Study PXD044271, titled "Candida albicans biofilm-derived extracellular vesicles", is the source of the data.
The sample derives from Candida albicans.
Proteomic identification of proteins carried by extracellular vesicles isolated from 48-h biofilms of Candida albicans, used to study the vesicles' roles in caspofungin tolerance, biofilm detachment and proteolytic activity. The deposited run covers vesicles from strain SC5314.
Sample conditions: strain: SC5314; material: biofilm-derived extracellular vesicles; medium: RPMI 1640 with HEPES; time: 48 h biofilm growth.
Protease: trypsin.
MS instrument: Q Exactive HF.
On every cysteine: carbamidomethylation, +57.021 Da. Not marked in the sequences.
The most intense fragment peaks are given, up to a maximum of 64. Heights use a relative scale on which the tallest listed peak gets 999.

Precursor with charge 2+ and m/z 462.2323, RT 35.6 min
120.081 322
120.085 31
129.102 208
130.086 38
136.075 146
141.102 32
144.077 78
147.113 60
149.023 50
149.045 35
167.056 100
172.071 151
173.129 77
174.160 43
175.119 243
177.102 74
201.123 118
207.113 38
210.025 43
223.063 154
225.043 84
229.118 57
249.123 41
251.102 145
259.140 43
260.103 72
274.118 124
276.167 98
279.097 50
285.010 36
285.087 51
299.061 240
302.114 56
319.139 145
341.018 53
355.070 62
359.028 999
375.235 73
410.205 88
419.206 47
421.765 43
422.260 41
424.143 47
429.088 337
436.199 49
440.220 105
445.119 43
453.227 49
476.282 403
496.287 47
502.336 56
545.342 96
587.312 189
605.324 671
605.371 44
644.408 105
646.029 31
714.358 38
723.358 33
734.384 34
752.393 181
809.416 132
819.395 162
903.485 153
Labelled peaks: 175.119 y(1) +R, 276.167 y(2) +T, 375.235 y(3) +V, 476.282 y(4) +T, 605.324 y(5) +E, 752.393 y(6) +F, 809.416 y(7) +G, 172.071 b(2) +NG, 319.139 b(3) +F, 259.140 y(2)-NH3, 587.312 y(5)-H2O, 734.384 y(6)-H2O, 302.114 b(3)-NH3, 144.077 a(2), 453.227 prec-H2O++, 120.081 imm F
ID: NGFETVTR
How sure: secure, 99%
Modified residues: none
Molecular formula: C39H62N12O14
Calculated mass: 922.4508 Da
Precursor mass error: -0.9 ppm
Share of listed intensity explained: 37%
Cleavages seen: 7 of 7
Precursor neutral mass: 922.450 Da
Order not shown by the fragments: none